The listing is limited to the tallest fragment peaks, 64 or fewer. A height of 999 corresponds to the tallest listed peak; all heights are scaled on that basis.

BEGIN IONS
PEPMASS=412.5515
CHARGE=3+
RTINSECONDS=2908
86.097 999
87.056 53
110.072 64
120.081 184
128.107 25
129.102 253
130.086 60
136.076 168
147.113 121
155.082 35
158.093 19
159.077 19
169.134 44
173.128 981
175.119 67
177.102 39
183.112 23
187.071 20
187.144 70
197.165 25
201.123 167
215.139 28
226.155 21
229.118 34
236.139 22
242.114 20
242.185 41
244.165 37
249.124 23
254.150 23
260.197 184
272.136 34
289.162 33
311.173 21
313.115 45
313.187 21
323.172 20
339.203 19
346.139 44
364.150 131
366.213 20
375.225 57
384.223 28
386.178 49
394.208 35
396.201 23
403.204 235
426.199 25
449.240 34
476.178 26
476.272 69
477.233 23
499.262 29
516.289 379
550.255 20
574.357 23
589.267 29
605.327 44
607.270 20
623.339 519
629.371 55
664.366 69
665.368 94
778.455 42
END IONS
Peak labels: 175.119: y_1, 289.162: y_2, 403.204: y_3, 516.289: y_4, 629.371: y_5, 229.118: b_2, 607.270: b_6, 158.093: y_1-NH3, 272.136: y_2-NH3, 386.178: y_3-NH3, 499.262: y_4-NH3, 426.199: b_5-H2O, 589.267: b_6-H2O, 201.123: a_2, 86.097: imm. L/I, 87.056: imm. N, 136.076: imm. Y
Candidate peptides:
1) LDAGSYILNNR - 0.99
Modified residues: none
Elemental formula: C53H86N16O18
Theoretical neutral mass: 1234.6306 Da
Explained intensity: 39%
Bond coverage: 6 of 10
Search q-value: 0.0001
Measured neutral mass: 1234.633 Da
Order not fixed by the main ion series: L1-D2, A3-Y6

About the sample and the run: In terms of species, the sample is from Maribacter sp. MAR_2009_72. The digest was prepared with trypsin. Peptides were fragmented with HCD and the spectra were recorded on Q Exactive HF.